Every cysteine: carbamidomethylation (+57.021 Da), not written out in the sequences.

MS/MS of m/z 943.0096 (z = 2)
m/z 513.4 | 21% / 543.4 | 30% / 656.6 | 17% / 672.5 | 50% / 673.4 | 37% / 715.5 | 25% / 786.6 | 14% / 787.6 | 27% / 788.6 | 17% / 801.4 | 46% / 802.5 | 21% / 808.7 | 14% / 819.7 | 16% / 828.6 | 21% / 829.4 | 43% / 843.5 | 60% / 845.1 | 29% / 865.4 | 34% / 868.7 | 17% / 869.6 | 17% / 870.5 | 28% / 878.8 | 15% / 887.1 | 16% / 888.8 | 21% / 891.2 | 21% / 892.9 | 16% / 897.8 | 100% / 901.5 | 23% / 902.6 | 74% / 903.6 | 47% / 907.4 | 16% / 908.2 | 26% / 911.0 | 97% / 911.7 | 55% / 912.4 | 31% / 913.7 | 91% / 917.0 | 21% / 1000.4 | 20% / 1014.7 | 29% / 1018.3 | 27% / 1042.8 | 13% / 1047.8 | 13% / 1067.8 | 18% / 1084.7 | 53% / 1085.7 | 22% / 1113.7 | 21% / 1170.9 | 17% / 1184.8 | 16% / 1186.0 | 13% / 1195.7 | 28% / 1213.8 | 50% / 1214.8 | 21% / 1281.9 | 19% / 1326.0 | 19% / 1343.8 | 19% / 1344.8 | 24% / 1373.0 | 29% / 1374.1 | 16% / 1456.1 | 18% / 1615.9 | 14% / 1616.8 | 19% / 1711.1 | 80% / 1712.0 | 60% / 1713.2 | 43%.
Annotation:
- 513.4: y4
- 543.4: b4
- 672.5: b5
- 786.6: y6
- 801.4: b6
- 802.5: b6 M+1
- 808.7: y13++
- 843.5: y7
- 901.5: a7
- 1084.7: y9
- 1085.7: y9 M+1
- 1195.7: b10-NH3 or y10-H2O
- 1213.8: y10
- 1214.8: y10 M+1
- 1456.1: y12
- 1615.9: y13
- 1711.1: b14
- 1712.0: b14 M+1
Rank 1: IRCLEEQLGLCPLKR (prob. 99%)
Modified residues: only the fixed ones
Intensity explained: 32%
Cleavages seen: 9 of 14
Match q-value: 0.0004
Measured neutral mass: 1884.005 Da
Order taken from the database: I1-R2, Q7-L8, L10-C11, P12-K14

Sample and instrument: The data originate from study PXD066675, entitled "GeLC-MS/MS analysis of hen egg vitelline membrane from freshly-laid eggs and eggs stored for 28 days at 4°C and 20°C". Source organism: Gallus gallus. Digestion protease: trypsin. The mass spectrometer used for acquisition was LTQ Orbitrap Velos. Fragments were measured at unit resolution, so match them within 0.5 m/z.